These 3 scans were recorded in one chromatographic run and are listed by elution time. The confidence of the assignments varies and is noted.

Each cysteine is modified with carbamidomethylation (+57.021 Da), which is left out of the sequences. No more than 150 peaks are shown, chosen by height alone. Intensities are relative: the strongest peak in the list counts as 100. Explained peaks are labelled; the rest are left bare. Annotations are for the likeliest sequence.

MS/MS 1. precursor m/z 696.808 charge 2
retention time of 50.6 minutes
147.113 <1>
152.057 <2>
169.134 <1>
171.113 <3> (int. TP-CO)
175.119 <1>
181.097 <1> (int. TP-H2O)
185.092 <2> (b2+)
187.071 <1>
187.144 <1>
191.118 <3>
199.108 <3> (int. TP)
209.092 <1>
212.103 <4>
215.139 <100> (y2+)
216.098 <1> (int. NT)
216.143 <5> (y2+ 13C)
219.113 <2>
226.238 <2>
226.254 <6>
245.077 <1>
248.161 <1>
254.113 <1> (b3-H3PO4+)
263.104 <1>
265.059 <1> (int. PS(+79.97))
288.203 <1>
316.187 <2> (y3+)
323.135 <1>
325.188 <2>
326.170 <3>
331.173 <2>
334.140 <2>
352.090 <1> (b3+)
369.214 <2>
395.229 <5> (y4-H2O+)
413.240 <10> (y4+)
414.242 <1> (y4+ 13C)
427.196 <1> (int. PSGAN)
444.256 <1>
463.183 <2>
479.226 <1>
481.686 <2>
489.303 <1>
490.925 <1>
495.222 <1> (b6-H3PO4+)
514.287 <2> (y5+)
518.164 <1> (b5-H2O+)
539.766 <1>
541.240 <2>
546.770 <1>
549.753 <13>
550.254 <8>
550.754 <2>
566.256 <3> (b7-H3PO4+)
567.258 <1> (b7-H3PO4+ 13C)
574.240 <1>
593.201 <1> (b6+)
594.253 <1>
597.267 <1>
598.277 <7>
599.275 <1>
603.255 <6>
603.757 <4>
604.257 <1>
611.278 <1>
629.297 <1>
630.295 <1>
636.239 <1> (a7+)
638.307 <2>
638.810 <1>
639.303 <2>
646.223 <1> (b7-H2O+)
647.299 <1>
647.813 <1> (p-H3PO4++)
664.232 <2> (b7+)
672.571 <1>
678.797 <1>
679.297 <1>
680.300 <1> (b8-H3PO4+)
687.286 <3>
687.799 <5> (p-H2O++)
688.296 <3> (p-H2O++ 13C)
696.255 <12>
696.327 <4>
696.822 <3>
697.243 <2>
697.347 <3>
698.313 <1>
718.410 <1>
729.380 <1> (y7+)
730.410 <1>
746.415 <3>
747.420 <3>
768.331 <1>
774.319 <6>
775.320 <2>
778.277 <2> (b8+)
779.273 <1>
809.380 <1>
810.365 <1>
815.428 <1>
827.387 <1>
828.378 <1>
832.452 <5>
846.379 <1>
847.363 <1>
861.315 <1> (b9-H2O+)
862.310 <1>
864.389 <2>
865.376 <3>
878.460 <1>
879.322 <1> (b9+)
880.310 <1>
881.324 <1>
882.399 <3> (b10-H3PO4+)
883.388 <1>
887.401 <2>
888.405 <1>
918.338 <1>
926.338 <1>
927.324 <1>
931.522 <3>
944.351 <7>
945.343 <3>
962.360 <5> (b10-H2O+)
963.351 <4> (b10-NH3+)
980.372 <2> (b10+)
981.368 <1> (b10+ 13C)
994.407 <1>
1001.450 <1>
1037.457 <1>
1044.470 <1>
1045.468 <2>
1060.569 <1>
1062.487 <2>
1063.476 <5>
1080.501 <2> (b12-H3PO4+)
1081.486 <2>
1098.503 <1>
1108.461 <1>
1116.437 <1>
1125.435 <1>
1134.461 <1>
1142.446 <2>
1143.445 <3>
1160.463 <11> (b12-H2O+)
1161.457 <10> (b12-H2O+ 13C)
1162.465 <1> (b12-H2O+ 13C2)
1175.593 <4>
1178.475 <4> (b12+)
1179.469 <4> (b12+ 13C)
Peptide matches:
1. SPS(+79.97)PSGANTTPTPV, 70%
2. S(+79.97)PSPSGANTTPTPV, 25%
The doubt is over which residue is modified.
Source protein: Ammonium transporter 1 member 1 (AMT1-1, P54144); Measured neutral mass: 1391.601 Da

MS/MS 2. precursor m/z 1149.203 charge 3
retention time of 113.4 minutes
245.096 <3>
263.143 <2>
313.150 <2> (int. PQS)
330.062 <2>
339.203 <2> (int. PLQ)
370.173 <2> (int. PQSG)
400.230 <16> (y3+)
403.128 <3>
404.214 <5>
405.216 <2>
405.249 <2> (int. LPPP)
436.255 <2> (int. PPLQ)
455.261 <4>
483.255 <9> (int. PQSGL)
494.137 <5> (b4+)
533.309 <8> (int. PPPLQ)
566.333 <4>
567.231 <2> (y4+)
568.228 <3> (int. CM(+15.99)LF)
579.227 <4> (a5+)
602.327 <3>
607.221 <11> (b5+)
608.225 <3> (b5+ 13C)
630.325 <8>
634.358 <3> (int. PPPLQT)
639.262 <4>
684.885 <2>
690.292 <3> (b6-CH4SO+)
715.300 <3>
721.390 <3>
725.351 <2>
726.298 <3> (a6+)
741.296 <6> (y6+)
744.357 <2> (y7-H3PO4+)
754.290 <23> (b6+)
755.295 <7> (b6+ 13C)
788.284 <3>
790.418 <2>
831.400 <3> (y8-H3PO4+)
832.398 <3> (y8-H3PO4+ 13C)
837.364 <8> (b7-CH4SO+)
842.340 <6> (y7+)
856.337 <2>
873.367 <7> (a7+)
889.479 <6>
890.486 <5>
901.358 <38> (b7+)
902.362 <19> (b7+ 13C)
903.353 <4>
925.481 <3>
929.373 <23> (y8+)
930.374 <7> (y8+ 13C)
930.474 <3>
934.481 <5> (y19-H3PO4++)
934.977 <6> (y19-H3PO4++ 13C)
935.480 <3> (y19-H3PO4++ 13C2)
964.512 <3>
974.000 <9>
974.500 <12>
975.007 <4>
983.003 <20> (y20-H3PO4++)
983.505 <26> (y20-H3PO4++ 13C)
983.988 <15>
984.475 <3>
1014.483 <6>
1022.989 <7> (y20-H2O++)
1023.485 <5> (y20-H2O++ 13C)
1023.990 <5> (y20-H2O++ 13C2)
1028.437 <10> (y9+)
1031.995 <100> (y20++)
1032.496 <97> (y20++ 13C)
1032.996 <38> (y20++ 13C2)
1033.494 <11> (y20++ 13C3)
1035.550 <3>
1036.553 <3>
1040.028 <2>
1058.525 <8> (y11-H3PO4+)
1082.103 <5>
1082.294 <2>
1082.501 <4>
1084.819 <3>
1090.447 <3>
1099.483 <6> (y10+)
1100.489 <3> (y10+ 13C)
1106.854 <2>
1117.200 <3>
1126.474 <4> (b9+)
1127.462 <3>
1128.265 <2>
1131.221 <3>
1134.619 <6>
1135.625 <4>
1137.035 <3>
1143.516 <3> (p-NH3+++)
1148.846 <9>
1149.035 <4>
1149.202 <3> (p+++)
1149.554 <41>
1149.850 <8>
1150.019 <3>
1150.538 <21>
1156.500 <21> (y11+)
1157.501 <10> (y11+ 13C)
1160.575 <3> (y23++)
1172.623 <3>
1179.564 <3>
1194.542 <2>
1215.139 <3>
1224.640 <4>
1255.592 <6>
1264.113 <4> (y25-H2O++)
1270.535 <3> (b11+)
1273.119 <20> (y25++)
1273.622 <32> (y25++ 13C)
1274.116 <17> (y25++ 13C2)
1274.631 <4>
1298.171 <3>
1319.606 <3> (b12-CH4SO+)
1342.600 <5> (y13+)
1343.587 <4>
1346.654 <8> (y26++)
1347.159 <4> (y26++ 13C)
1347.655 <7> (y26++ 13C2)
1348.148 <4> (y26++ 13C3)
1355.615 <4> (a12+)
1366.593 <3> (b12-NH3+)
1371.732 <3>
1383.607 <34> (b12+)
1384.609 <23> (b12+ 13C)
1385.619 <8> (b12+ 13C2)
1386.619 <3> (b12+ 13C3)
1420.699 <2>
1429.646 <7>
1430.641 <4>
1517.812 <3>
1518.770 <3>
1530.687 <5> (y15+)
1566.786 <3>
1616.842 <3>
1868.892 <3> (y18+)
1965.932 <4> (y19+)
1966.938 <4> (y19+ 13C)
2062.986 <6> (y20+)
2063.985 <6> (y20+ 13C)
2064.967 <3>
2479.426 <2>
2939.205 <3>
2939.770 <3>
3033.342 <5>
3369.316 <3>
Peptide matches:
1. DACM(+15.99)LFFPQSGLPPPLQTSSVGAVSTSSS(+79.97)PQR, 75%
2. DACM(+15.99)LFFPQSGLPPPLQTSSVGAVSTSS(+79.97)SPQR, 15%
3. DACM(+15.99)LFFPQSGLPPPLQTSSVGAVSTS(+79.97)SSPQR, 10%
The doubt is over which residue is modified.
Measured neutral mass: 3444.587 Da

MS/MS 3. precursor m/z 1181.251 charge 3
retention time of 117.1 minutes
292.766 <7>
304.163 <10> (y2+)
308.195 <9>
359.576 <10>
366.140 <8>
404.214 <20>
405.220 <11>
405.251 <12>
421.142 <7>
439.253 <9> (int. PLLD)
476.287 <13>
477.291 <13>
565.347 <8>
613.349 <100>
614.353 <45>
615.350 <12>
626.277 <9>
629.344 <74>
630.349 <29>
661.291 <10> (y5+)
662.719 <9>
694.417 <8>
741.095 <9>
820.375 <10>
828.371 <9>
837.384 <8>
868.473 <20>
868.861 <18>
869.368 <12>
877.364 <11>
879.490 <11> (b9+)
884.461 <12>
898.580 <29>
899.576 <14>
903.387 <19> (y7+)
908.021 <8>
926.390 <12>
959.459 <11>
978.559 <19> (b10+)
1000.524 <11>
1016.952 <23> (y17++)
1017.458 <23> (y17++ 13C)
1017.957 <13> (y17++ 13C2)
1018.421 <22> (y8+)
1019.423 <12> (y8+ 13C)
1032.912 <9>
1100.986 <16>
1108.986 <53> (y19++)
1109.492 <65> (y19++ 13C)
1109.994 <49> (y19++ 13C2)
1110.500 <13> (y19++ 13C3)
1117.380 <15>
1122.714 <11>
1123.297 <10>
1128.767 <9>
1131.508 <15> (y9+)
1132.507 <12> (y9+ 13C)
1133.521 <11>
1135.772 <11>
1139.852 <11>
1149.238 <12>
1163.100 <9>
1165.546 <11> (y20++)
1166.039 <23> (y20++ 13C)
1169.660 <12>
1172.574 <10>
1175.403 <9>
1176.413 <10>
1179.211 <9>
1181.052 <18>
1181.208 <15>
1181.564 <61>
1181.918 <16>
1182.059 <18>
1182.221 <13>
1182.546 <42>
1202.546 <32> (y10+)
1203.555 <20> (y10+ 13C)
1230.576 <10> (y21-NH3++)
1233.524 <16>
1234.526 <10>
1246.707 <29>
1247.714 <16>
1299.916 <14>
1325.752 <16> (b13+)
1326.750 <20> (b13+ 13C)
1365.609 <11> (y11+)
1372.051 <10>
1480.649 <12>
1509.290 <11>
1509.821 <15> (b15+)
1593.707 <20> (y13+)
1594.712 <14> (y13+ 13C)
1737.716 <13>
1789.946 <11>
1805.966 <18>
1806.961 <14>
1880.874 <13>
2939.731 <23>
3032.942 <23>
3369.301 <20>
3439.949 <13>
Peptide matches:
1. GVQPLLDGVVSFLPSPNEVNNYALDQNNNEER, 90%
PTMs: none; Monoisotopic mass: 3540.7121 Da; Explained intensity: 32%; Measured neutral mass: 3540.731 Da

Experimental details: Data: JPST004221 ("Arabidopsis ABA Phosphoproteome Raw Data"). The biological source of the sample is Arabidopsis thaliana. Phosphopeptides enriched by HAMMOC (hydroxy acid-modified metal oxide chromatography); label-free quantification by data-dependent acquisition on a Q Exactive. Proteins were subjected to digestion with trypsin. Measured on Q Exactive (HCD).